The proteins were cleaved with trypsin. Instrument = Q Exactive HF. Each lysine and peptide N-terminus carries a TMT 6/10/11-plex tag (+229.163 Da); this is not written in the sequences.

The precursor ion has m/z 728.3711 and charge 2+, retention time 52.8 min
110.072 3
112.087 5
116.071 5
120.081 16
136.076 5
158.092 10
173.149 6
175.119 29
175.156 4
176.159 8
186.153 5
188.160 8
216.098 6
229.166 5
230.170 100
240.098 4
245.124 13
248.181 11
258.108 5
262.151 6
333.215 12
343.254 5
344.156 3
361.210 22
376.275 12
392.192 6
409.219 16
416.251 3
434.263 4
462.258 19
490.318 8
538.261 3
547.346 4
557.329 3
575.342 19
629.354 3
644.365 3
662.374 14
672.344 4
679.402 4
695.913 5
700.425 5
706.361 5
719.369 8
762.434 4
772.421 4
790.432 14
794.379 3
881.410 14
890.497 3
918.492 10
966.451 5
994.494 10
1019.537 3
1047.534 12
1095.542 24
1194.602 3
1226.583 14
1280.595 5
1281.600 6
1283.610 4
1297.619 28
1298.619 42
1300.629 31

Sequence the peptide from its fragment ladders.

The 2+ precursor at m/z 728.3711 corresponds to a neutral mass of 1454.728 Da.

Start at 19.018 (water plus a proton) and follow the y series from the C-terminus:
y1 175.119: +156.101 = R
y2 262.151: +87.032 = S
y3 409.219: +147.068 = F
y4 538.261: +129.042 = E
y6 794.379: +256.118 = possibly Q + Q
y7 881.410: +87.031 = S
y8 994.494: +113.084 = L/I
y9 1095.542: +101.048 = T
The gap from the last y ion to the whole peptide (MH+) is 360.19, which corresponds to M with the terminal +229.16

b series read N-terminus first; origin at a proton (1.007):
b1 361.210: +360.203 = M with the terminal +229.16
b2 462.258: +101.048 = T
b3 575.342: +113.084 = L/I
b4 662.374: +87.032 = S
b5 790.432: +128.058 = Q
b6 918.492: +128.060 = Q
b7 1047.534: +129.042 = E
b8 1194.602: +147.068 = F
From: last b ion; to: whole peptide (MH+ - H2O); difference: 243.12 = a gap consistent with R + S

The spectrum matches MTISQQEFSR, whose calculated mass is 1454.739 Da. Note that the steps do not separate L from I.

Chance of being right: 0.99
Annotation: 112.09 (R-NH3 immonium), 120.08 (F immonium), 158.09 (y1-NH3), 175.12 (y1), 216.10 (internal SQ), 230.17 (whole tag), 240.10 (internal QE-H2O), 245.12 (y2-NH3), 258.11 (internal QE), 262.15 (y2), 333.22 (a1), 344.16 (internal SQQ), 361.21 (b1), 392.19 (y3-NH3), 409.22 (y3), 434.26 (a2), 462.26 (b2), 538.26 (y4), 547.35 (a3), 557.33 (b3-H2O), 575.34 (b3), 644.37 (b4-H2O), 662.37 (b4), 719.37 (precursor-H2O²⁺), 762.43 (a5), 772.42 (b5-H2O), 790.43 (b5), 794.38 (y6), 881.41 (y7), 890.50 (a6), 918.49 (b6), 994.49 (y8), 1019.54 (a7), 1047.53 (b7), 1095.54 (y9), 1194.60 (b8)